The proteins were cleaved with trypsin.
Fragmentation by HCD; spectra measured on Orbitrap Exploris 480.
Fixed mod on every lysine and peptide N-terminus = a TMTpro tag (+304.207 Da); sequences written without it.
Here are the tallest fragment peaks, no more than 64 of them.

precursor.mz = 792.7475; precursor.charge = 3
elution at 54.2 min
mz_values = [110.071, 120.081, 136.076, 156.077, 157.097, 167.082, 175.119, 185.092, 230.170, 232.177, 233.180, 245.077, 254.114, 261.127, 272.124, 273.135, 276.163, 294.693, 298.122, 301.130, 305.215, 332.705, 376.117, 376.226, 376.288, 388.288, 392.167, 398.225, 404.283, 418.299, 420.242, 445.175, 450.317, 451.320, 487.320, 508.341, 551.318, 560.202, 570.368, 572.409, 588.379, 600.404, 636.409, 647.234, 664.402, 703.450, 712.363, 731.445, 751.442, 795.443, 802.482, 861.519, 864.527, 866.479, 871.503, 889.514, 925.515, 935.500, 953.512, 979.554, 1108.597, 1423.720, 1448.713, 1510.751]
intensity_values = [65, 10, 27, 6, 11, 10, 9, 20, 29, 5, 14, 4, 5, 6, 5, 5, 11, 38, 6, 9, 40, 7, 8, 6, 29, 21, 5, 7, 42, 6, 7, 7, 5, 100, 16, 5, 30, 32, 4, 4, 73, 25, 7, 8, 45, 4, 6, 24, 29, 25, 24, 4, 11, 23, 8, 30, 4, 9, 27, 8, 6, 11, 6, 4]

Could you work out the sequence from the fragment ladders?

The precursor, m/z 792.7475 with charge state 3+, has neutral mass 2375.221 Da.

y ions in order from the C-terminus, measured from water plus a proton (19.018):
y1 451.320: +432.302 = K(+304.21)
y2 588.379: +137.059 = H
y3 751.442: +163.063 = Y
y4 864.527: +113.085 = L/I
y5 979.554: +115.027 = D
y6 1108.597: +129.043 = E
y 1423.720: +315.123 = tentatively E + W, order unknown
y 1510.751: +87.031 = S
Beyond the last y ion, up to the whole peptide (MH+): 865.48 = an unassigned stretch

The b ions, taken from the N-terminus, build up from a proton (1.007):
b1 404.283: +403.276 = V with the terminal +304.21
b2 551.318: +147.035 = M(+15.99)
b3 664.402: +113.084 = L/I
b4 795.443: +131.041 = M
b5 866.479: +71.036 = A
b6 953.512: +87.033 = S

Sequence with mass gaps: VM[Oxidation]LMAS<gap 315.123>EDLYHK. L = Leu or Ile.

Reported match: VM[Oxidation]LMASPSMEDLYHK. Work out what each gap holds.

315.123 Da is PSM, whose residues add up to 315.125.
Total: 2375.218 Da calculated, 2375.221 Da from the precursor.

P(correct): 99%
Peak identities: [(110.071, "imm. H"), (136.076, "imm. Y"), (157.097, "SP-28 internal"), (167.082, "SP-18 internal"), (185.092, "SP internal"), (245.077, "ED internal"), (254.114, "SPS-18 internal"), (261.127, "M[Oxidation]L internal"), (272.124, "SPS internal"), (273.135, "YH-28 internal"), (294.693, "y2(2+)"), (301.130, "YH internal"), (305.215, "tag ion"), (376.117, "MED internal"), (376.226, "y3(2+)"), (376.288, "a1"), (392.167, "M[Oxidation]LM internal"), (404.283, "b1"), (445.175, "PSME internal"), (451.320, "y1"), (487.320, "b2-64"), (551.318, "b2"), (560.202, "PSMED internal"), (570.368, "y2-18"), (588.379, "y2"), (600.404, "b3-64"), (636.409, "a3"), (664.402, "b3"), (712.363, "y9(2+)"), (731.445, "b4-64"), (751.442, "y3"), (795.443, "b4"), (802.482, "b5-64"), (864.527, "y4"), (866.479, "b5"), (889.514, "b6-64"), (925.515, "a6"), (935.500, "b6-18"), (953.512, "b6"), (979.554, "y5"), (1108.597, "y6"), (1423.720, "y9"), (1448.713, "b11-64"), (1510.751, "y10")]